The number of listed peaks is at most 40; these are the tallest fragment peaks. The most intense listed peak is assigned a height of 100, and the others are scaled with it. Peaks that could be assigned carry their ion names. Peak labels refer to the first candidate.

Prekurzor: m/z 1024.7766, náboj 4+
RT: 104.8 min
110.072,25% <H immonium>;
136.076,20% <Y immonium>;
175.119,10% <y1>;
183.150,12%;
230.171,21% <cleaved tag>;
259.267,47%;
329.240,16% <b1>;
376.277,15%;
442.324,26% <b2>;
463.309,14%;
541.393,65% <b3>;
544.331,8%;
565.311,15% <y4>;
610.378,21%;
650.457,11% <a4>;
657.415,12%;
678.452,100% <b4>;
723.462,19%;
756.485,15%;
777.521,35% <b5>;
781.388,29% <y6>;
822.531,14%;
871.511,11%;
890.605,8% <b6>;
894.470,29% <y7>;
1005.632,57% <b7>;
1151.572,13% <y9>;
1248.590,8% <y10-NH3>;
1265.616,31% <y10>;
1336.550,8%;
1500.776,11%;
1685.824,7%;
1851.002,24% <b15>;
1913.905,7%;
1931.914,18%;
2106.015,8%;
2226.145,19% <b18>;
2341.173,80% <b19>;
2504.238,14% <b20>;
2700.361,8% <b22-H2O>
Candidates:
* [TMT6plex]-VIVHVIDMSGLEGRDPYDDYLTINQELSEYNLR (good, 90%)
Calculated monoisotopic mass: 4095.0462 Da | Matched intensity: 73% | Bonds covered: 17 of 32 | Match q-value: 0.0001 | Protein match: GTPase Obg (obg, P20964) | Protein positions: 239-271 | Precursor neutral mass: 4095.077 Da

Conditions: Source species: Bacillus subtilis PY79. Sample conditions: strain: PY79; material: mature spores; extract: high pH reversed-phase peptide fraction; fraction: 4. The digest was prepared with trypsin. The spectra were recorded on Orbitrap Fusion.